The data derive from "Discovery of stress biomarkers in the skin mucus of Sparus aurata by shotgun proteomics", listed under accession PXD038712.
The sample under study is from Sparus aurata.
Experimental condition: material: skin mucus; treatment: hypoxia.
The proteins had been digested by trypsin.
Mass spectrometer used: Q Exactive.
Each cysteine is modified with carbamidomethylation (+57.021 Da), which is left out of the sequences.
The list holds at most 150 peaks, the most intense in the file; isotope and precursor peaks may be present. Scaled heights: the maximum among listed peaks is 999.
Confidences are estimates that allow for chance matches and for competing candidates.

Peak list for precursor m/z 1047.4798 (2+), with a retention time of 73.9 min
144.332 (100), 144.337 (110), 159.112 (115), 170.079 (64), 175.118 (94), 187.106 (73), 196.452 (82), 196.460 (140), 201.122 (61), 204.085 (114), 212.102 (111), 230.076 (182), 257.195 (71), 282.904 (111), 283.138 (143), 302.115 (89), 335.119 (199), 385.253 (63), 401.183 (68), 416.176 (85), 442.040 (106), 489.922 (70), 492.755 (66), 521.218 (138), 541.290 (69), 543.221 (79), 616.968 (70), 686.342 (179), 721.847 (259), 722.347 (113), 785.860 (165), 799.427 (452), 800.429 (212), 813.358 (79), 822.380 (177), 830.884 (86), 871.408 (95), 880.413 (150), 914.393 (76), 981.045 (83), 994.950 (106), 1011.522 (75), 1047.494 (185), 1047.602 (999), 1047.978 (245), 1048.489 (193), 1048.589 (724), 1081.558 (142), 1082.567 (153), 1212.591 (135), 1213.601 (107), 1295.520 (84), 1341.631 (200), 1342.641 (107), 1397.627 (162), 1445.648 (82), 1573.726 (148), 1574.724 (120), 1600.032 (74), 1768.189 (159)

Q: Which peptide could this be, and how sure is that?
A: KKQEGDLPNAMETMSVNDS (99%)

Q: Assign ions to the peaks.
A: 159.112 = internal SV-CO, 187.106 = internal SV, 212.102 = internal PN, 230.076 = internal ND, 257.195 = b2, 283.138 = internal PNA, 335.119 = y3, 385.253 = b3, 416.176 = y4-H2O, 521.218 = y5, 543.221 = internal PNAME, 686.342 = b6, 721.847 = b13++, 722.347 = b13++ isotope, 799.427 = b7, 800.429 = b7 isotope, 830.884 = b15++, 871.408 = b16-H2O++, 880.413 = b16++, 994.950 = b18++, 1081.558 = b10, 1082.567 = b10 isotope, 1212.591 = b11, 1213.601 = b11 isotope, 1295.520 = y12, 1341.631 = b12, 1342.641 = b12 isotope, 1573.726 = b14, 1574.724 = b14 isotope

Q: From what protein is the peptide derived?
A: Serine--tRNA ligase, cytoplasmic (SARS1, A0A671UBC4), residues 535 to 553.

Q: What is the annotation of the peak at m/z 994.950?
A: The peak at m/z 994.950 belongs to b18++, i.e. the first 18 residues (KKQEGDLPNAMETMSVND), charge 2+.

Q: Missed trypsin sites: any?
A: 2 left uncut: after K1 and K2.

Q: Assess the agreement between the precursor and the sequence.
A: Calc. m/z 1047.4775, error +2.2 ppm.